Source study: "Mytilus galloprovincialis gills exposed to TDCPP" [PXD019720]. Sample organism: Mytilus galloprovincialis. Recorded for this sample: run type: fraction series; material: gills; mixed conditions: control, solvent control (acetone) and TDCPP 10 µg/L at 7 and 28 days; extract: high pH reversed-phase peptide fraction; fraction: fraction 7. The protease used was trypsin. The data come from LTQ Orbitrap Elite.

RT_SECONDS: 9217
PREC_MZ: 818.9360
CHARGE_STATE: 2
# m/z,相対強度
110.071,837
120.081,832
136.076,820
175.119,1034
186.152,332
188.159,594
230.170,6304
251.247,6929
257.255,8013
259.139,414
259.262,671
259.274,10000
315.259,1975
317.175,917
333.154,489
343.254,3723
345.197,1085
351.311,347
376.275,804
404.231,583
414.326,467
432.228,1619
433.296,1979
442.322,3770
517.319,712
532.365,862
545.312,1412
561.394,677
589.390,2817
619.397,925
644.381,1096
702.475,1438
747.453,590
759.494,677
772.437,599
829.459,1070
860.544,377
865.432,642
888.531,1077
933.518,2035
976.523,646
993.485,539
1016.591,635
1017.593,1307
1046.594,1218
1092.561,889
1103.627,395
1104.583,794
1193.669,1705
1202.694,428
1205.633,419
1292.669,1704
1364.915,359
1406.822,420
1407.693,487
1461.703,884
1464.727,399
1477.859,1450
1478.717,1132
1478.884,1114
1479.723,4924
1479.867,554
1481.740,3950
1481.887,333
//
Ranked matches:
#1 (tmt)-DSIVQGFQWATR 0.99
Precursor mass error: +0.2 ppm
Intensity explained: 23%
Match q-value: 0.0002
Observed mass: 1635.857 Da
Identified fragments:
y1 175.119
y7 865.432
y8 993.485
y9 1092.561
y10 1205.633
y11 1292.669
b1 345.197
b2 432.228
b3 545.312
b4 644.381
b5 772.437
b6 829.459
b7 976.523
b8 1104.583
y2-NH3 259.139
a2 404.231
a3 517.319
imm F 120.081
whole tag 230.170
Likely interfering peptide: (tmt)-LVFLGEQSVGK(tmt), 2+, precursor 818.00. Ions: y1 376.275, y2 433.296, b2 442.322, y3 532.365, b3 589.390, y4 619.397, b4 702.475, y5 747.453, b5 759.494, b6 888.531, y7 933.518, b7 1016.591, y8 1046.594, b8 1103.627, y9 1193.669, b9 1202.694